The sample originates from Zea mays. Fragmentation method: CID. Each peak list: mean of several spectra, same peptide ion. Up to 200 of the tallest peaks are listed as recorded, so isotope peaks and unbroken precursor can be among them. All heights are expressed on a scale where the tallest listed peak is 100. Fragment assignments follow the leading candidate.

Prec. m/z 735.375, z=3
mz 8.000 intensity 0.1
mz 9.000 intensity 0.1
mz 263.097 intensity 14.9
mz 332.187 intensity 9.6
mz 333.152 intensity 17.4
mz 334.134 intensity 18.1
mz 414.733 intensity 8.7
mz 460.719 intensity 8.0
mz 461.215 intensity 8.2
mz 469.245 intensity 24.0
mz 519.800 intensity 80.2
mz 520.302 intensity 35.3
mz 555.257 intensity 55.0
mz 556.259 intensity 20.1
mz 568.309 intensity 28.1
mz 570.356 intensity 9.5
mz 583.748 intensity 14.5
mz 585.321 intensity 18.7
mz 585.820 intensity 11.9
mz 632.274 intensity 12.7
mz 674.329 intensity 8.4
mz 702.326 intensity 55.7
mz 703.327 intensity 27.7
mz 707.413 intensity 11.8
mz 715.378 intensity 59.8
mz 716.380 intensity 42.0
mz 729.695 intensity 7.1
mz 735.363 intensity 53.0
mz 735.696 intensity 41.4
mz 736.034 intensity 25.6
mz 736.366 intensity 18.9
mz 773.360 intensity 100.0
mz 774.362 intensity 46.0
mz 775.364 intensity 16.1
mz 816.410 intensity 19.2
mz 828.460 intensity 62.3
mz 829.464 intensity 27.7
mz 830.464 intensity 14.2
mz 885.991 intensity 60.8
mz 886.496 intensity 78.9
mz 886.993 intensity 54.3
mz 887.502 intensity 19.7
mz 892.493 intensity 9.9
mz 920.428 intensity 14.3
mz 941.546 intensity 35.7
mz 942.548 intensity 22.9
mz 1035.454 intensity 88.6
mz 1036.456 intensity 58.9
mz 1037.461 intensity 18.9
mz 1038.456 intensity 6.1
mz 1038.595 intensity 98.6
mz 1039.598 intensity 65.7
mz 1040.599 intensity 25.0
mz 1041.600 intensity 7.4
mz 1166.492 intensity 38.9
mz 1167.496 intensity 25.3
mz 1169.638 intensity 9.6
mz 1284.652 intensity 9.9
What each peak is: 332.187 (y_3 +GQK), 469.245 (y_4 +H), 568.309 (y_5 +V), 715.378 (y_6 +F), 828.460 (y_7 +L), 414.733 (y_7^2+), 941.546 (y_8 +L), 1038.595 (y_9 +P), 519.800 (y_9^2+), 1169.638 (y_10 +M), 585.321 (y_10^2+), 1284.652 (y_11 +D), 555.257 (b_5), 702.326 (b_6 +F), 773.360 (b_7 +A), 920.428 (b_8 +F), 460.719 (b_8^2+), 1035.454 (b_9 +D), 1166.492 (b_10 +M), 583.748 (b_10^2+), 632.274 (b_11^2+ +P), 816.410 (y_14-H2O^2+), 674.329 (a_6), 729.695 (precursor-NH3^3+), 735.363 (precursor^3+), 263.097 (int. FD), 334.134 (int. AFD), 570.356 (int. PLLFV), 707.413 (int. PLLFVH), 461.215 (b_8^2+ isotope), 520.302 (y_9^2+ isotope), 556.259 (b_5 isotope), 585.820 (y_10^2+ isotope), 703.327 (b_6 isotope), 716.380 (y_6 isotope), 735.696 (precursor^3+ isotope), 736.034 (precursor^3+ 2nd isotope), 736.366 (precursor^3+ 3rd isotope), 774.362 (b_7 isotope), 775.364 (b_7 2nd isotope), 829.464 (y_7 isotope), 830.464 (y_7 2nd isotope), 942.548 (y_8 isotope), 1036.456 (b_9 isotope), 1037.461 (b_9 2nd isotope), 1038.456 (b_9 3rd isotope), 1039.598 (y_9 isotope), 1040.599 (y_9 2nd isotope), 1041.600 (y_9 3rd isotope), 1167.496 (b_10 isotope)
Candidate peptides:
* HVGNFFAFDMPLLFVHGQK [99%]
Mods: none
Theoretical neutral mass: 2203.1037 Da
Intensity explained: 86%
Bond coverage: 12 of 18